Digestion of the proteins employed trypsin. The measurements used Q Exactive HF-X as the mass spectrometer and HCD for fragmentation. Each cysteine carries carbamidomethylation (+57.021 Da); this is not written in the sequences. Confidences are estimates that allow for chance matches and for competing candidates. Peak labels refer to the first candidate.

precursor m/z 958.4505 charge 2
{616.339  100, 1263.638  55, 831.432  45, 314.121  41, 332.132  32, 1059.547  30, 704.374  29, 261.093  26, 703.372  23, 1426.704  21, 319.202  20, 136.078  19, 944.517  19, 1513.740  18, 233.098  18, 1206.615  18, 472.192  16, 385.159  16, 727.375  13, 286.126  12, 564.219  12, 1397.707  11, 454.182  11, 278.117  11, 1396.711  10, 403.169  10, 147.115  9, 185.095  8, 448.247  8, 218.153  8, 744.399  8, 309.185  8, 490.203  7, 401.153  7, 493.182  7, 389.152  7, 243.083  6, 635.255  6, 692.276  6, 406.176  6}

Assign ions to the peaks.
* 136.08 = imm(Y)
* 147.12 = y1
* 218.15 = y2
* 233.10 = a2
* 243.08 = b2-H2O
* 261.09 = b2
* 314.12 = b3-H2O
* 319.20 = y3
* 332.13 = b3
* 385.16 = b4-H2O
* 403.17 = b4
* 448.25 = y4
* 472.19 = b5-H2O
* 490.20 = b5
* 616.34 = y6
* 635.26 = b6-H2O
* 692.28 = b7-H2O
* 727.38 = y7-NH3
* 744.40 = y7
* 831.43 = y8
* 944.52 = y9
* 1059.55 = y10
* 1206.62 = y11
* 1263.64 = y12
* 1426.70 = y13
* 1513.74 = y14

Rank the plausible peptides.
EMAASYGFDISQPAETAK
Match confidence: 99%
Other candidates: none

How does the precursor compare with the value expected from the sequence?
Calculated m/z 958.4407 implies an error of +10.2 ppm.